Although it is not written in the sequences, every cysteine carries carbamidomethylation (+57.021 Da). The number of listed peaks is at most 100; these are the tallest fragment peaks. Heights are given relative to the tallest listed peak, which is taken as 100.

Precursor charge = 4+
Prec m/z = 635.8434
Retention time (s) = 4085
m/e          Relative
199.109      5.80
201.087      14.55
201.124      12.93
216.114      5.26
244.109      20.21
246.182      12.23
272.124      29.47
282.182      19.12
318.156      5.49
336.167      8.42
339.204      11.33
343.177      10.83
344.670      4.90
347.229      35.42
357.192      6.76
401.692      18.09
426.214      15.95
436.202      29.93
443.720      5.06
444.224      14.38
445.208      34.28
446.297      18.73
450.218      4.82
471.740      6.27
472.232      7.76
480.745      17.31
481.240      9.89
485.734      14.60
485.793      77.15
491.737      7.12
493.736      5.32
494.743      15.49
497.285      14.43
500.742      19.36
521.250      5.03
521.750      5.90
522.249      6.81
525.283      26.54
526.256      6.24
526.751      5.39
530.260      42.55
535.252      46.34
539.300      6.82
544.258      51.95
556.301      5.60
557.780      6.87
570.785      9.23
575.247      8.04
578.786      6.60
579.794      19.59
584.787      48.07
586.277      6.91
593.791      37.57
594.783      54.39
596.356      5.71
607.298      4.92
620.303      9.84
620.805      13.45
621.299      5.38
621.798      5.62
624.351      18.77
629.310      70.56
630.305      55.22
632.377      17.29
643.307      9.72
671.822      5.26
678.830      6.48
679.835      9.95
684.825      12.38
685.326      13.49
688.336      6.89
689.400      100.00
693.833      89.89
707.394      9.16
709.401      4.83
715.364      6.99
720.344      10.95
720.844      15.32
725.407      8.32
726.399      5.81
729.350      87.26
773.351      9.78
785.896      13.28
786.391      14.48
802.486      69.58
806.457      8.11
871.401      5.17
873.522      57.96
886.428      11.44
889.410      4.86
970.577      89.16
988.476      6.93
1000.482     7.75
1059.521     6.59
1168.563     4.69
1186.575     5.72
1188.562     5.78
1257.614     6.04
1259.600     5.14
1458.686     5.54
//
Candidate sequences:
#1 TPHWNHLNSVAEALPALGWVTVK, 99%
Formula: C118H178N32O31
Mass error: +4.3 ppm
Cleavages seen: 19 of 22
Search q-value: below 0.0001
Measured neutral mass: 2539.344 Da
Assignments:
689.400 y6
693.833 b12²⁺
970.577 y9
729.350 b13²⁺
485.793 y9²⁺
629.310 b11²⁺
802.486 y7
873.522 y8
544.258 b9²⁺
584.787 b10-H2O²⁺
535.252 b9-H2O²⁺
593.791 b10²⁺
347.229 y3
272.124 internal-AEA
525.283 internal-PALGW
244.109 internal-GW
500.742 b8²⁺
282.182 internal-ALP
624.351 internal-PALGWV
446.297 y4
632.377 y5
720.844 b13-NH3²⁺
201.087 internal-AE
786.391 b14²⁺ iso1
444.224 internal-GWVT
685.326 b12-NH3²⁺
620.805 b11-NH3²⁺
785.896 b14²⁺
201.124 internal-VT
684.825 b12-H2O²⁺
246.182 y2
886.428 b7
339.204 internal-PALG
720.344 b13-H2O²⁺
343.177 internal-GWV
620.303 b11-H2O²⁺
773.351 b6
336.167 b3
575.247 internal-HWNH
1000.482 b8
491.737 b8-H2O²⁺
522.249 b4
357.192 internal-LGW
1257.614 b11
199.109 b2
1186.575 b10
318.156 b3-H2O
216.114 internal-GW-CO
443.720 b7²⁺
1168.563 b10-H2O

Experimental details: Digestion was done with trypsin. Fragmented using HCD.